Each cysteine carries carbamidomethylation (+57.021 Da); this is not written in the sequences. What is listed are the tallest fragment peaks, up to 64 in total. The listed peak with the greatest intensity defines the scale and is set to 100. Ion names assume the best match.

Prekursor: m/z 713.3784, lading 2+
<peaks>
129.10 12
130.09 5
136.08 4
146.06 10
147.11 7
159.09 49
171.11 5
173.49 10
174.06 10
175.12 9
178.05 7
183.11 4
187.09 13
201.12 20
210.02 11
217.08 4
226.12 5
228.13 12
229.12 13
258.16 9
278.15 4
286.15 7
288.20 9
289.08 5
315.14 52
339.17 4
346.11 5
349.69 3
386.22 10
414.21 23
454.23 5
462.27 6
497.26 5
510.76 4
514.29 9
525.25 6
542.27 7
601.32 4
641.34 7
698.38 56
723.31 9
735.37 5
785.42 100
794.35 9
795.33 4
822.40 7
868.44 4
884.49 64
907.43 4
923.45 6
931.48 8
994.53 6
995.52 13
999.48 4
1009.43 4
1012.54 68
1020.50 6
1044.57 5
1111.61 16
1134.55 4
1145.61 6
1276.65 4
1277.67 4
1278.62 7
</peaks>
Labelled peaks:
imm W	159.09
y(1)	175.12
int(VQ)	228.13
int(WV-28)	258.16
int(WV)	286.15
y(2)	288.20
b(3)	315.14
y(6)^2	349.69
a(4)	386.22
b(4)	414.21
y(4)	514.29
b(5)-17	525.25
b(5)	542.27
y(5)	601.32
b(6)	641.34
y(6)	698.38
y(7)	785.42
y(8)	884.49
y(9)-18	994.53
y(9)-17	995.52
y(9)	1012.54
y(10)	1111.61
Sequences that fit:
* GAWVQVSPSPELR | 99%
Molecular formula: C64H100N18O19
Monoisotopic mass: 1424.7412 Da
Bonds covered: 9 of 12
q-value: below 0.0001
Taxon: Mus musculus
Stretches of unproven order: G1-W3, P10-E11

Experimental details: Species of origin: Mus musculus. The study asks why tumor-associated macrophages cross-present antigens poorly, linking this to hyperactive lysosomal cysteine protease activity, and tests a lysosome-targeted DNA nanodevice (E64-DNA) that inhibits these proteases in mouse tumor models. Proteomics compared whole-cell lysates of M1 and M2 bone marrow-derived macrophages and sorted M1-like and M2-like tumor-associated macrophages. The digestion used trypsin. Mass spectrometer: Orbitrap Fusion Lumos. Fragmentation method: HCD.